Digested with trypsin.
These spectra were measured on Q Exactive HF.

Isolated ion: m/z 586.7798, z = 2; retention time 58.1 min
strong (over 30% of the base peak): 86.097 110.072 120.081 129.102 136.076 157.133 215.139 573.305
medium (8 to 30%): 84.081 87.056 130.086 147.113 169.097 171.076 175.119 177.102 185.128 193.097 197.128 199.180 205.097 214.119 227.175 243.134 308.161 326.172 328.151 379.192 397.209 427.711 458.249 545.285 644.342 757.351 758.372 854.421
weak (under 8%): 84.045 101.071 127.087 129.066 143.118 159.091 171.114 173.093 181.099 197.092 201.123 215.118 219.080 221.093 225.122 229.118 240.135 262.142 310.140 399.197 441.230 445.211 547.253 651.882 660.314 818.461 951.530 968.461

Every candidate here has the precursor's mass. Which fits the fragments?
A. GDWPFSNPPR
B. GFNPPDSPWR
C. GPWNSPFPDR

Option B.

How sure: almost certain, 99%
Peak annotations:
87.056 → imm N
120.081 → imm F
159.091 → imm W
175.119 → y1+
177.102 → a2+
205.097 → b2+
310.140 → int(PPD)
379.192 → y6++
427.711 → y7++
441.230 → y3-NH3+
458.249 → y3+
545.285 → y4+
660.314 → y5+
757.351 → y6+
854.421 → y7+
968.461 → y8+